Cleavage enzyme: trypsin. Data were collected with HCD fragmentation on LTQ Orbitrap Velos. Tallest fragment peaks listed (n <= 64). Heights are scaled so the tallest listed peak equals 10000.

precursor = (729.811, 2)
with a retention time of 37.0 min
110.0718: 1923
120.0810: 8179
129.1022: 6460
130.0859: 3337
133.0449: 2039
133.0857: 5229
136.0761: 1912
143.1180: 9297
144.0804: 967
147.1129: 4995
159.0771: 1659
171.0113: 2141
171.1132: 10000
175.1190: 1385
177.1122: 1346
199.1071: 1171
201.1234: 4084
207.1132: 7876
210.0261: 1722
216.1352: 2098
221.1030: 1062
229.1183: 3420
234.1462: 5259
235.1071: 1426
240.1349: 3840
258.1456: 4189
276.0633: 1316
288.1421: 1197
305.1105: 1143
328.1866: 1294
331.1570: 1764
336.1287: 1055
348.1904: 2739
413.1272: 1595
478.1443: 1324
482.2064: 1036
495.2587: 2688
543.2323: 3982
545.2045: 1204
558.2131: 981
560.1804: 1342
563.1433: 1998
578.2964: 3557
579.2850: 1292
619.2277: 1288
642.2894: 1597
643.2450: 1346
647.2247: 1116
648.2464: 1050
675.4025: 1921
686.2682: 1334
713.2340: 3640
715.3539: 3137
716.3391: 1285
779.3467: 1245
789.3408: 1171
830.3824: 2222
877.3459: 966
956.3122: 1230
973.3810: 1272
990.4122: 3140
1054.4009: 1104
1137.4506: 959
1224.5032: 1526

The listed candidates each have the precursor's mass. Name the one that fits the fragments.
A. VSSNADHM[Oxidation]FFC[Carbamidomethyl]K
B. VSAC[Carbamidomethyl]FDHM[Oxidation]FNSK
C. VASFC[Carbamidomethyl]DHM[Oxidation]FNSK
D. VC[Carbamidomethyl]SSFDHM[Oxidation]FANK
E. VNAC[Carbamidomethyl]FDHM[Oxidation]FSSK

C (VASFC[Carbamidomethyl]DHM[Oxidation]FNSK).

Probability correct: 99%
Annotated peaks: 110.0718 immonium H, 120.0810 immonium F, 129.1022 y1-H2O, 130.0859 y1-NH3, 133.0449 immonium C(cam), 143.1180 a2, 147.1129 y1, 159.0771 internal-AS, 171.1132 b2, 207.1132 internal-SF-CO, 216.1352 y2-H2O, 234.1462 y2, 235.1071 internal-SF, 240.1349 b3-H2O, 258.1456 b3, 276.0633 internal-C[Carbamidomethyl]D, 331.1570 y3-NH3, 348.1904 y3, 413.1272 internal-C[Carbamidomethyl]DH, 495.2587 y4, 578.2964 y5-CH4SO, 642.2894 y5, 648.2464 b11-NH3++, 715.3539 y6-CH4SO, 779.3467 y6, 830.3824 y7-CH4SO, 877.3459 y7-NH3, 990.4122 y8-CH4SO, 1054.4009 y8